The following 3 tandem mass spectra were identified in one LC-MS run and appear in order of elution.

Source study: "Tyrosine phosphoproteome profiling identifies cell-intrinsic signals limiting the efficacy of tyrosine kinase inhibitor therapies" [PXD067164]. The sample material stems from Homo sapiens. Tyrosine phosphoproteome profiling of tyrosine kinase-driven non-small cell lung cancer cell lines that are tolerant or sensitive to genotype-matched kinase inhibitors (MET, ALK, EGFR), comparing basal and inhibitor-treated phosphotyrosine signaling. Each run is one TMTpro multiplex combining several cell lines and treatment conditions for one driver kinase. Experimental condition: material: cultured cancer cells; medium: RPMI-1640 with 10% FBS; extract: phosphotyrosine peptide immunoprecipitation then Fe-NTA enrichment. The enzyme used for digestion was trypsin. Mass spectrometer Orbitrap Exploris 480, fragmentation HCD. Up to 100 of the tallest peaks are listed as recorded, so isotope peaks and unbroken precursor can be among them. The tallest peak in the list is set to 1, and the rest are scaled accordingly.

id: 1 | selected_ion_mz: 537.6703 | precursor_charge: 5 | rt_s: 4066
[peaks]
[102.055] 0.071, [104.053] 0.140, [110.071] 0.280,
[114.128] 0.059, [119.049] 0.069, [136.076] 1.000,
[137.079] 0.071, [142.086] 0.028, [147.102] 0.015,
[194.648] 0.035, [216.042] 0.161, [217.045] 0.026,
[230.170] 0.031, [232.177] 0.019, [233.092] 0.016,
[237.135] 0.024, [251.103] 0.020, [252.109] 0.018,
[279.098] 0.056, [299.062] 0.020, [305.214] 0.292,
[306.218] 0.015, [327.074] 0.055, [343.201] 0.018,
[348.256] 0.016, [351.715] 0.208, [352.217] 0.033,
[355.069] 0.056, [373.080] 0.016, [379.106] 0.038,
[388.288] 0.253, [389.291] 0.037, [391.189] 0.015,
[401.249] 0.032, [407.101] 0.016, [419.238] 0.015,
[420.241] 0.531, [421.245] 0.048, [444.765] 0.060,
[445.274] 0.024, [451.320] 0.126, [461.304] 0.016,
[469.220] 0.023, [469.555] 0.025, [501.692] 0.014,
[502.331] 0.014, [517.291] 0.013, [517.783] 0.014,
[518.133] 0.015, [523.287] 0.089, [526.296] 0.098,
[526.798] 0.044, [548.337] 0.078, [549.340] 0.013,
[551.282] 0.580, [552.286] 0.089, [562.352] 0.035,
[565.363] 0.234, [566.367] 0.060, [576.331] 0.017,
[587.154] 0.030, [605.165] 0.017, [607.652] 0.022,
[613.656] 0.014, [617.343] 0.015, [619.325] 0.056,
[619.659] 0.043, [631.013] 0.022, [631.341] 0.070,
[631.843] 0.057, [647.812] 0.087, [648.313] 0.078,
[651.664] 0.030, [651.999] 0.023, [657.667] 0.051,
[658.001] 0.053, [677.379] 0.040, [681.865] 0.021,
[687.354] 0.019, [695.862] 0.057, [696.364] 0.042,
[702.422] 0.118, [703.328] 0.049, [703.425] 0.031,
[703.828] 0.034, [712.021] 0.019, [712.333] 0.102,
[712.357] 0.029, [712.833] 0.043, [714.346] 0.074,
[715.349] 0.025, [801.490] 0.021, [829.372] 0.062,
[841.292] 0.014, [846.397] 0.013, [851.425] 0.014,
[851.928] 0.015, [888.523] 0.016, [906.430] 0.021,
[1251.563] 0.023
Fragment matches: 451.320 (y1 +K[TMTpro]) | 565.363 (y2 +N) | 702.422 (y3 +H) | 351.715 (y3++) | 801.490 (y4 +V) | 401.249 (y4++) | 888.523 (y5 +S) | 444.765 (y5++) | 526.296 (y6++ +Y) | 647.812 (y7++ +Y[Phospho]) | 712.333 (y8++ +E) | 619.325 (y9+++ +K[TMTpro]) | 657.667 (y10+++ +D) | 712.021 (y11+++ +Y) | 420.241 (b1 +[TMTpro]-D) | 551.282 (b2 +M) | 714.346 (b3 +Y) | 829.372 (b4 +D) | 631.341 (b5++ +K[TMTpro]) | 695.862 (b6++ +E) | 548.337 (y2-NH3) | 343.201 (y3-NH3++) | 517.291 (y6-H2O++) | 517.783 (y6-NH3++) | 703.328 (y8-H2O++) | 687.354 (b6-NH3++) | 523.287 (a2) | 233.092 (YS-H2O internal) | 237.135 (VH internal) | 251.103 (YS internal) | 252.109 (HN internal) | 279.098 (YD internal) | 355.069 (EY[Phospho]-H2O internal) | 373.080 (EY[Phospho] internal) | 379.106 (Y[Phospho]Y-CO internal) | 407.101 (Y[Phospho]Y internal) | 562.352 (K[TMTpro]E internal) | 677.379 (DK[TMTpro]E internal) | 102.055 (immonium E) | 104.053 (immonium M) | 110.071 (immonium H) | 136.076 (immonium Y) | 216.042 (immonium Y(ph)) | 305.214 (intact tag) | 137.079 (immonium Y iso1) | 217.045 (immonium Y(ph) iso1) | 306.218 (intact tag iso1) | 352.217 (y3++ iso1) | 421.245 (b1 iso1) | 526.798 (y6++ iso1) | 549.340 (y2-NH3 iso1) | 552.286 (b2 iso1) | 566.367 (y2 iso1) | 619.659 (y9+++ iso1) | 631.843 (b5++ iso1) | 648.313 (y7++ iso1) | 658.001 (y10+++ iso1) | 696.364 (b6++ iso1) | 703.425 (y3 iso1) | 703.828 (y8-H2O++ iso1) | 712.357 (y11+++ iso1) | 712.833 (y8++ iso1) | 715.349 (b3 iso1)
Candidate: [TMTpro]-DMYDK[TMTpro]EY[Phospho]YSVHNK[TMTpro]
ID confidence: 0.90
Next best: [TMTpro]-DMYDK[TMTpro]EYY[Phospho]SVHNK[TMTpro] (0.05)
Matched intensity: 84%; Residues whose order the peaks leave open: none

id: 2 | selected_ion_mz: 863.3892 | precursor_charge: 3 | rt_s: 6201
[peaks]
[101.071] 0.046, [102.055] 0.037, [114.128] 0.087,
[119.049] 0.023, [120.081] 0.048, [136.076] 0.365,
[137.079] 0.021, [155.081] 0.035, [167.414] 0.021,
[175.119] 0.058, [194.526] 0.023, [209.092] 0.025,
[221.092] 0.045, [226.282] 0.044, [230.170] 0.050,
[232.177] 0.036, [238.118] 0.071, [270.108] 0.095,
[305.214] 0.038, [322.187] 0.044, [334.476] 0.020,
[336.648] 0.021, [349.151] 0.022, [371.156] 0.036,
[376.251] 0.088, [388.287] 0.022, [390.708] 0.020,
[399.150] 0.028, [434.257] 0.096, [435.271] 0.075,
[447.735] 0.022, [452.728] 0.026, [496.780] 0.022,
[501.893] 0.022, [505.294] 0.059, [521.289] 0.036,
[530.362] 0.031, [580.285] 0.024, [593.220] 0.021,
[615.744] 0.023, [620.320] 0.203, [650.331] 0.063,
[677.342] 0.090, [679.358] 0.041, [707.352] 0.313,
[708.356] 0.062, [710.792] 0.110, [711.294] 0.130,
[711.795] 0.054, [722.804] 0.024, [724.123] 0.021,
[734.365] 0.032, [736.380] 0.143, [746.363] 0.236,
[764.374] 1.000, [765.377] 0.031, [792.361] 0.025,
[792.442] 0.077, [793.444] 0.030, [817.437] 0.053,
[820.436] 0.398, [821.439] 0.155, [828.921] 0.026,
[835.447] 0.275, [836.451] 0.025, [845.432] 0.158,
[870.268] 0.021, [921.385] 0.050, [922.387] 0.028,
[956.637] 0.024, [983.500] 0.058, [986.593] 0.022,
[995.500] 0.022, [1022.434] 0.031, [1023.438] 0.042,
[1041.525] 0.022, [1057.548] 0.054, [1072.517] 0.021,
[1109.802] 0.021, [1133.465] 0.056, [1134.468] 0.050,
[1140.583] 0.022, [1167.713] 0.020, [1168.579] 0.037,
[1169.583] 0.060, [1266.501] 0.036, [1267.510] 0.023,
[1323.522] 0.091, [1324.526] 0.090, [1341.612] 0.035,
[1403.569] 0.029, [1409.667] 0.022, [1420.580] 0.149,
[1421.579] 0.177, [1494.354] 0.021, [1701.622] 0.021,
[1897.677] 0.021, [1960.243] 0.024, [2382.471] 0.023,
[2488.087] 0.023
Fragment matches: 175.119 (y1 +R) | 322.187 (y2 +F) | 435.271 (y3 +I) | 921.385 (y6 +Y[Phospho]QD) | 1022.434 (y7 +T) | 1266.501 (y9 +DE) | 1323.522 (y10 +G) | 1420.580 (y11 +P) | 710.792 (y11++) | 434.257 (b1 +[TMTpro]-E) | 521.289 (b2 +S) | 650.331 (b3 +E) | 707.352 (b4 +G) | 820.436 (b5 +L) | 983.500 (b6 +Y) | 1168.579 (b8 +GQ) | 1133.465 (y8-H2O) | 679.358 (a4) | 792.442 (a5) | 1140.583 (a8) | 270.108 (PGD internal) | 349.151 (YGQ internal) | 399.150 (PGDE internal) | 101.071 (immonium Q) | 102.055 (immonium E) | 120.081 (immonium F) | 136.076 (immonium Y) | 305.214 (intact tag) | 137.079 (immonium Y iso1) | 708.356 (b4 iso1) | 711.294 (y11++ iso1) | 711.795 (y11++ iso2) | 793.444 (a5 iso1) | 821.439 (b5 iso1) | 922.387 (y6 iso1) | 1134.468 (y8-H2O iso1) | 1267.510 (y9 iso1) | 1324.526 (y10 iso1) | 1421.579 (y11 iso1)
Candidate: [TMTpro]-ESEGLYGQPGDETY[Phospho]QDIFR
ID confidence: 0.99
Matched intensity: 47%; Residues whose order the peaks leave open: G7-Q8, D11-E12, Y14-D16

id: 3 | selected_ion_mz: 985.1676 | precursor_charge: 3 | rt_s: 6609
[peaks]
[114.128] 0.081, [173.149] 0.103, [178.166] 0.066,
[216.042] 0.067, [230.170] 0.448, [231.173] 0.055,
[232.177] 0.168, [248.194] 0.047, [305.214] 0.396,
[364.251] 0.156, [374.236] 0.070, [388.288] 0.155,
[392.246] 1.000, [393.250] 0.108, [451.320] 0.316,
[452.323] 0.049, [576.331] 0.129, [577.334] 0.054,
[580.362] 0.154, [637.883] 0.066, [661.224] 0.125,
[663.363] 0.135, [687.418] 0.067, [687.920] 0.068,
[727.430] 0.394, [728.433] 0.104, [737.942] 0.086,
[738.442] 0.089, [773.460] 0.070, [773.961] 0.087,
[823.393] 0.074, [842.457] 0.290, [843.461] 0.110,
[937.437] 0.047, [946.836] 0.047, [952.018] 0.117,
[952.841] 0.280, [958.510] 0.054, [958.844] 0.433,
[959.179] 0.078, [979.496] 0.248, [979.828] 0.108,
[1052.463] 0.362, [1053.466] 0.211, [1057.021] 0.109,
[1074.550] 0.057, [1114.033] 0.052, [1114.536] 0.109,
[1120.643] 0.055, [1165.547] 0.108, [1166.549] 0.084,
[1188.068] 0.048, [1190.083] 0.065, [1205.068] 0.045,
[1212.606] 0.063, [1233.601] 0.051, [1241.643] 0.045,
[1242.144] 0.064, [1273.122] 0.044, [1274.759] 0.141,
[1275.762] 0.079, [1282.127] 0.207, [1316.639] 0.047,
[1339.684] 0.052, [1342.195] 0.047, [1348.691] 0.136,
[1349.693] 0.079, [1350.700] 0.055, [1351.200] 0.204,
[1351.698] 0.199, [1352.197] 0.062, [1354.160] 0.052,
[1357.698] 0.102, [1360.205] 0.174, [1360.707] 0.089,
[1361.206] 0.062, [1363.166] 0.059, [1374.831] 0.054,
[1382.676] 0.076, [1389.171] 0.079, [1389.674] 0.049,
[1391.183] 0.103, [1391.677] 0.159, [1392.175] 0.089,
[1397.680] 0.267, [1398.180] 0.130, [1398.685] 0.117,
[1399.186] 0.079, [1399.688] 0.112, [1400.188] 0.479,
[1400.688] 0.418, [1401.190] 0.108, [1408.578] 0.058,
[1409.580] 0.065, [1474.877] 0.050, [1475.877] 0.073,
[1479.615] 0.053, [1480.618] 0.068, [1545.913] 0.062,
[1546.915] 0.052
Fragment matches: 451.320 (y1 +K[TMTpro]) | 580.362 (y2 +E) | 727.430 (y3 +F) | 842.457 (y4 +D) | 1274.759 (y5 +K[TMTpro]) | 637.883 (y5++) | 687.418 (y6++ +V) | 1474.877 (y7 +T) | 737.942 (y7++) | 1545.913 (y8 +A) | 773.460 (y8++) | 392.246 (b1 +[TMTpro]-S) | 576.331 (b3 +PS) | 663.363 (b4 +S) | 823.393 (b5 +C[Carbamidomethyl]) | 937.437 (b6 +N) | 1052.463 (b7 +D) | 1165.547 (b8 +L) | 1408.578 (b9 +Y[Phospho]) | 1479.615 (b10 +A) | 1114.033 (b14++) | 1273.122 (y16-NH3++) | 364.251 (a1) | 979.496 (p-NH3+++) | 661.224 (PSSC[Carbamidomethyl]ND internal) | 216.042 (immonium Y(ph)) | 305.214 (intact tag) | 393.250 (b1 iso1) | 452.323 (y1 iso1) | 577.334 (b3 iso1) | 687.920 (y6++ iso1) | 728.433 (y3 iso1) | 738.442 (y7++ iso1) | 773.961 (y8++ iso1) | 843.461 (y4 iso1) | 979.828 (p-NH3+++ iso1) | 1053.466 (b7 iso1) | 1114.536 (b14++ iso1) | 1166.549 (b8 iso1) | 1275.762 (y5 iso1) | 1409.580 (b9 iso1) | 1475.877 (y7 iso1) | 1480.618 (b10 iso1) | 1546.915 (y8 iso1)
Candidate: [TMTpro]-SPSSC[Carbamidomethyl]NDLY[Phospho]ATVK[TMTpro]DFEK[TMTpro]
ID confidence: 0.99
Matched intensity: 48%; Residues whose order the peaks leave open: P2-S3